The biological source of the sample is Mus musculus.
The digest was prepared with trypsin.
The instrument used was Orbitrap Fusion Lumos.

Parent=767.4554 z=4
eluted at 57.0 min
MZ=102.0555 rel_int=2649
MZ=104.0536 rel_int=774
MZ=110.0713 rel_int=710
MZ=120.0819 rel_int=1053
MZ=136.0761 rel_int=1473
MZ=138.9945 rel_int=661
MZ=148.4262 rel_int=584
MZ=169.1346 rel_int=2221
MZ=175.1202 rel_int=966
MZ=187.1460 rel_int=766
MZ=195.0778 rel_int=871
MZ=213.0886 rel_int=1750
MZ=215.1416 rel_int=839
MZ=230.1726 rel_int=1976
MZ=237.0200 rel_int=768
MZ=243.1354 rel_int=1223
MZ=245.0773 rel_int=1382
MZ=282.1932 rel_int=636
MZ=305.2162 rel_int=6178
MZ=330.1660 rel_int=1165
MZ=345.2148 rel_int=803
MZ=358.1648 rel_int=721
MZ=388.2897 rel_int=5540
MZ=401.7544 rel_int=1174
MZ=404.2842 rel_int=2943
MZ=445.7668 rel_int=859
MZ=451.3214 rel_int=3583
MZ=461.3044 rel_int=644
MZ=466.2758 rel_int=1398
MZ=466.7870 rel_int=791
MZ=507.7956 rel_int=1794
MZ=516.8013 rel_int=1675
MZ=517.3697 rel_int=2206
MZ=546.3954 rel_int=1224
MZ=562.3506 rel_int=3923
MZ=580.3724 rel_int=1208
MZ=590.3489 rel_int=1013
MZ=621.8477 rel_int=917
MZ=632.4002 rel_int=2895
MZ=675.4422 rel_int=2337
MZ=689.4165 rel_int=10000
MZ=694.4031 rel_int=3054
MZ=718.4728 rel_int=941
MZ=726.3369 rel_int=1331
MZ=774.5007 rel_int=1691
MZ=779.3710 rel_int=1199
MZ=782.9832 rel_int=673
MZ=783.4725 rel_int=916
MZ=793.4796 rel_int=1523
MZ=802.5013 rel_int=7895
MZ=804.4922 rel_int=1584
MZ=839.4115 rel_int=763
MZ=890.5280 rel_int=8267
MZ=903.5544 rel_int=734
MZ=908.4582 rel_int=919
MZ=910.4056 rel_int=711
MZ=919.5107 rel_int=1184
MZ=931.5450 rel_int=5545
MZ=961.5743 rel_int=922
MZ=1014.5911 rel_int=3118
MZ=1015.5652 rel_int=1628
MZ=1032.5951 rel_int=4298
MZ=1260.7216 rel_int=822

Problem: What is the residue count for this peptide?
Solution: 19 residues long.

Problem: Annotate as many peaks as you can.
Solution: y1 +K(tmtpro) 451.32, y2 +E 580.37, y3 +N 694.40, y4 +V 793.48, y5 +P 890.53, y5^2 445.77, y8^2 +EK(tmtpro)L 782.98, y11^2 +DEL 961.57, b1 +(tmtpro)-V 404.28, b2 +I 517.37, b3 +D 632.40, b4 +G 689.42, b5 +L 802.50, b6 +E 931.55, b7 +T 1032.60, b9 +LD 1260.72, y2-18 562.35, b7-18 1014.59, a6 903.55, int TL-28 187.15, int TL 215.14, int LE 243.14, int DE 245.08, int TLD 330.17, int LDE 358.16, int K(tmtpro)L 546.40, int LEK(tmtpro) 675.44, imm(E) 102.06, tag ion 305.22

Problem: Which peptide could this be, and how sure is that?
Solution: (tmtpro)-VIDGLETLDELEK(tmtpro)LPVNEK(tmtpro) [near certain, 99%]

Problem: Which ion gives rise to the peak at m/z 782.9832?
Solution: At m/z 782.9832: y8^2, corresponding to the last 8 residues (EKLPVNEK), charge 2+.